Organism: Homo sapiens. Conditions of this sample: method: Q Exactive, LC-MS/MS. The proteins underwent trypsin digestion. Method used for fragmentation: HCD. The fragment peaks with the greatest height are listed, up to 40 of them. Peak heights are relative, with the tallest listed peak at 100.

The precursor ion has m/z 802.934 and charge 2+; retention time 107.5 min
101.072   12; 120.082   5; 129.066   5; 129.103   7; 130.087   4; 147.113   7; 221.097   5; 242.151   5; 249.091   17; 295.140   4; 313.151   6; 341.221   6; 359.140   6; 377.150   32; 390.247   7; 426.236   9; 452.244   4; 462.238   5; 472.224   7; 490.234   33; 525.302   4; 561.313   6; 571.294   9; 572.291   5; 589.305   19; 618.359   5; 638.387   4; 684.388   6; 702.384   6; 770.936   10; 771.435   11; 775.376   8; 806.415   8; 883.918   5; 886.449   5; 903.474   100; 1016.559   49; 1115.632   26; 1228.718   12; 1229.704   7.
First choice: M[Oxidation]TQLVLPGMVERSK, probability 99%
Formula: C68H121N19O21S2
Calculated monoisotopic mass: 1603.8426 Da
Backbone bonds with an ion: 9 of 13
Protein: Very-long-chain 3-oxoacyl-CoA reductase (HSD17B12, Q53GQ0)
Species: Homo sapiens
Precursor neutral mass: 1603.853 Da
Residues the ladder does not order: M1-T2, G8-M9, V10-E11, R12-S13
What each peak is: [(903.474, "y8"), (1016.559, "y9"), (490.234, "b4"), (377.150, "b3"), (1115.632, "y10"), (589.305, "b5"), (249.091, "b2"), (1228.718, "y11"), (101.072, "immonium Q"), (771.435, "p-CH4SO++ isotope"), (770.936, "p-CH4SO++"), (571.294, "b5-H2O"), (426.236, "b4-CH4SO"), (806.415, "y7"), (147.113, "y1"), (129.103, "y1-H2O"), (390.247, "y3"), (472.224, "b4-H2O"), (341.221, "int(QLV)"), (359.140, "b3-H2O"), (702.384, "b6"), (313.151, "b3-CH4SO"), (886.449, "y8-NH3"), (221.097, "a2"), (462.238, "a4"), (242.151, "int(QL)"), (618.359, "y5"), (525.302, "b5-CH4SO"), (638.387, "b6-CH4SO"), (130.087, "y1-NH3"), (452.244, "y8++")]